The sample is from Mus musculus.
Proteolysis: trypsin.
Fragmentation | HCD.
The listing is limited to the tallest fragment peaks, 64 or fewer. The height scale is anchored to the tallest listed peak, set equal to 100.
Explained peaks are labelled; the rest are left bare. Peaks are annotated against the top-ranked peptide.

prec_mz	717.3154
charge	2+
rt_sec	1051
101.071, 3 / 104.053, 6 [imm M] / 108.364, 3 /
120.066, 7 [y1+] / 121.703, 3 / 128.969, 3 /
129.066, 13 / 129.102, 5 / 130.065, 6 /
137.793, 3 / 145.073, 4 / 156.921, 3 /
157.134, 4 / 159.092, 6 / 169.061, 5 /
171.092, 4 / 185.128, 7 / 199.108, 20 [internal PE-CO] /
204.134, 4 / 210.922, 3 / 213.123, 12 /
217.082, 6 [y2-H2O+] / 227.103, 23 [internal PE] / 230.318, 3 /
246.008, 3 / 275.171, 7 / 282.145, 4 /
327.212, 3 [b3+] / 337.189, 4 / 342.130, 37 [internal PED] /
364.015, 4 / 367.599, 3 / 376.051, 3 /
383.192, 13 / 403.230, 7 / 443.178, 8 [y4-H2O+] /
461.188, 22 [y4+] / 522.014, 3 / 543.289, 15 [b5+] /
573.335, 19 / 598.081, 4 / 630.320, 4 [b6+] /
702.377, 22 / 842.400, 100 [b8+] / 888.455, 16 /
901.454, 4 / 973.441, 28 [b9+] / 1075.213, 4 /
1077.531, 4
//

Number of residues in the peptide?
Its length is 13 residues.

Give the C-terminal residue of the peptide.
T = threonine.

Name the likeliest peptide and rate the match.
VARTDSPDMPEDT
Match probability: 0.99
Competing matches: n/a

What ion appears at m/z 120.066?
That peak, m/z 120.066, is y1+: the last residue (T), charge 1+.

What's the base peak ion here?
The ion observed at m/z 842.400 is b8+. It represents the first 8 residues (VARTDSPD), charge 1+.